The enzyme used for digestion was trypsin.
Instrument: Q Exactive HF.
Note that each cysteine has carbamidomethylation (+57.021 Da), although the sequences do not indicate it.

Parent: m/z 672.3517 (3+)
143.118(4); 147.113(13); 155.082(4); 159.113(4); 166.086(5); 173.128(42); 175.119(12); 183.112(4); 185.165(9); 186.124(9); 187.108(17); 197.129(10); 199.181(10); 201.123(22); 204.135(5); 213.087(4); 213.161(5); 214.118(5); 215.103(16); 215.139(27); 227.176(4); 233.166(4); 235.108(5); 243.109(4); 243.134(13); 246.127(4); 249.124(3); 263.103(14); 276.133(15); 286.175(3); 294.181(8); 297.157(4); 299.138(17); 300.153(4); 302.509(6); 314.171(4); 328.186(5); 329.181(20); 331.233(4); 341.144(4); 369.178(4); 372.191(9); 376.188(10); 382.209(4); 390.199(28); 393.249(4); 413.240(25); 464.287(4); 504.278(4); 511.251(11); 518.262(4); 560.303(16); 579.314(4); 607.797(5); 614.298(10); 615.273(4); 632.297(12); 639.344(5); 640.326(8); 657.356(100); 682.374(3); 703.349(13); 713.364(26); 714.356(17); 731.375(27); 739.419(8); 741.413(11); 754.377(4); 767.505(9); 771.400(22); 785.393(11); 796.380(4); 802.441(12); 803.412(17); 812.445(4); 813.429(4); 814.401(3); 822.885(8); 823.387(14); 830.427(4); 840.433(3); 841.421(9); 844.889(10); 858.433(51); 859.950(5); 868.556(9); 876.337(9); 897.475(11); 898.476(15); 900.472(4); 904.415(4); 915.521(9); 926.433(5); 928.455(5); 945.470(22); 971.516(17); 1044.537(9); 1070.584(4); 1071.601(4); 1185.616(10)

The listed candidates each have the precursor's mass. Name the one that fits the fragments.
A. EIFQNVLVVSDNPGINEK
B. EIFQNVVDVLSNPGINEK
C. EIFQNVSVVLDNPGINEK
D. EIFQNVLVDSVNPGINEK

EIFQNVVDVLSNPGINEK, listed as B. Matched fragment ions of the b and y series: 11 for A, 16 for B, 11 for C and 11 for D.

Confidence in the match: 99%
Fragment assignments: 147.113 = y_1; 155.082 = internal PG; 173.128 = internal LS-CO; 183.112 = internal LS-H2O; 185.165 = internal VL-CO; 186.124 = internal NV-CO; 187.108 = internal VD-CO; 201.123 = internal LS; 213.161 = internal VL; 214.118 = internal NV; 215.103 = internal VD; 215.139 = a_2; 243.109 = internal QN; 243.134 = b_2; 276.133 = internal FQ; 314.171 = internal VVD; 328.186 = internal DVL; 329.181 = y_6 2+; 372.191 = b_3-H2O; 382.209 = internal NPGI; 390.199 = b_3; 413.240 = internal VVDV; 511.251 = internal PGINE; 518.262 = b_4; 560.303 = y_5; 614.298 = b_5-H2O; 615.273 = b_5-NH3; 639.344 = y_6-H2O; 640.326 = y_6-NH3; 657.356 = y_6; 713.364 = b_6-H2O; 731.375 = b_6; 754.377 = y_7-NH3; 771.400 = y_7; 813.429 = y_15 2+; 858.433 = y_8; 945.470 = b_8; 971.516 = y_9; 1044.537 = b_9; 1070.584 = y_10; 1185.616 = y_11